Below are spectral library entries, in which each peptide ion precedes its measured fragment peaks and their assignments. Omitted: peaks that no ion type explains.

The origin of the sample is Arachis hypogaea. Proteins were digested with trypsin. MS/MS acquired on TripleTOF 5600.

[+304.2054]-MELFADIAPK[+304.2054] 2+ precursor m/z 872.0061
> 436.256 36 (b1)
> 451.315 100 (y1)
> 548.365 68 (y2)
> 565.291 34 (b2)
> 619.407 23 (y3)
> 732.487 39 (y4)
> 825.446 42 (b4)
> 896.480 30 (b5)
> 1011.503 55 (b6)
> 1124.591 43 (b7)
> 1195.624 40 (b8)
Confidence: almost certain, 99%

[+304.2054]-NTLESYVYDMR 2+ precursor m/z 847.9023
> 136.076 5 (immonium Y)
> 175.119 7 (y1)
> 289.131 7 (y2-NH3)
> 305.215 10 (tag ion)
> 306.160 100 (y2)
> 419.248 17 (b1)
> 633.392 6 (b3)
> 762.429 6 (b4)
> 1274.638 6 (b8)
Confidence: almost certain, 99%

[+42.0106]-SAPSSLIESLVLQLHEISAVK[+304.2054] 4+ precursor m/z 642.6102
> 110.069 22 (immonium H)
> 183.075 43 (b2-H2O)
> 305.213 25 (tag ion)
> 341.217 17 (int VLQ)
> 367.161 15 (b4-H2O)
> 380.190 30 (int LHE)
> 443.248 15 (int SLIE)
> 451.326 100 (y1)
> 454.190 18 (b5-H2O)
> 585.293 15 (b6)
> 621.432 20 (y3)
> 698.359 17 (b7)
> 708.460 43 (y4)
> 721.433 34 (y10 2+)
> 809.442 20 (b15 2+)
> 821.532 42 (y5)
> 935.551 16 (y14 2+)
> 950.594 43 (y6)
> 1087.633 23 (y7)
> 1540.923 45 (y11)
Confidence: almost certain, 99%

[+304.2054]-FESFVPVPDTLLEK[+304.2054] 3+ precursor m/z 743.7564
> 305.213 33 (tag ion)
> 409.207 20 (int PVPD)
> 451.319 100 (y1)
> 580.355 17 (y2)
> 650.357 22 (b3-H2O)
> 668.365 21 (b3)
> 693.442 33 (y3)
> 797.404 21 (b4-H2O)
> 815.421 54 (b4)
> 914.500 47 (b5)
> 1110.602 33 (b7)
> 1119.672 24 (y7)
Confidence: almost certain, 99%